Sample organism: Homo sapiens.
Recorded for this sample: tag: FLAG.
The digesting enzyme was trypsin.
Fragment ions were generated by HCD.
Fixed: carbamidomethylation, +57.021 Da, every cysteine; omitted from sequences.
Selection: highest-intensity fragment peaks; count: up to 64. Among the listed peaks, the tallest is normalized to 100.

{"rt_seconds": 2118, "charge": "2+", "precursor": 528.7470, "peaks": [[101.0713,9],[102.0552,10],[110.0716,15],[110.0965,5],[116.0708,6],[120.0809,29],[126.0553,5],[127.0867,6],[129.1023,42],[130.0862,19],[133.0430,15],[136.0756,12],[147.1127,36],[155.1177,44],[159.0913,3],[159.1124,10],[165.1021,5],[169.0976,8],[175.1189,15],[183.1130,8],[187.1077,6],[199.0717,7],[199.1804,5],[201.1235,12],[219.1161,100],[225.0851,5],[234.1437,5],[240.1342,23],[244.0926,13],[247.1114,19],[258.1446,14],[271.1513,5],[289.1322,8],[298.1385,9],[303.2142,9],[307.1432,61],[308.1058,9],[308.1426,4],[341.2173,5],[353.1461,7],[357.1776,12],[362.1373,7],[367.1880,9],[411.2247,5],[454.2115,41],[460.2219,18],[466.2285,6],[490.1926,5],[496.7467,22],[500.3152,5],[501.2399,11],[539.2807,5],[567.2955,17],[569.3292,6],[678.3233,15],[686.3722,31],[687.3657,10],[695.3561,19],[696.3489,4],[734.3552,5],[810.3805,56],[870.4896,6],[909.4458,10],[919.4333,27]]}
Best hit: M[Oxidation]VDQLFCK, 99%
Precursor error: +1.4 ppm; Bonds covered: 7 of 7; Taxon: Homo sapiens
Ions assigned: a(2) (219.12) | y(2) (307.14) | y(6) (810.38) | y(1)-H2O (129.10) | y(3) (454.21) | y(1) (147.11) | imm. F (120.08) | precursor-CH4SO++ (496.75) | y(1)-NH3 (130.09) | y(5) (695.36) | b(2) (247.11) | y(4) (567.30) | imm. C(cam) (133.04) | y(5)-NH3 (678.32) | internal DQ (244.09) | internal DQL (357.18) | y(7) (909.45) | internal FC (308.11) | imm. Q (101.07) | b(3)-CH4SO (298.14) | b(2)-CH4SO (183.11) | y(2)-H2O (289.13) | b(3) (362.14) | b(5)-CH4SO (539.28) | b(4) (490.19)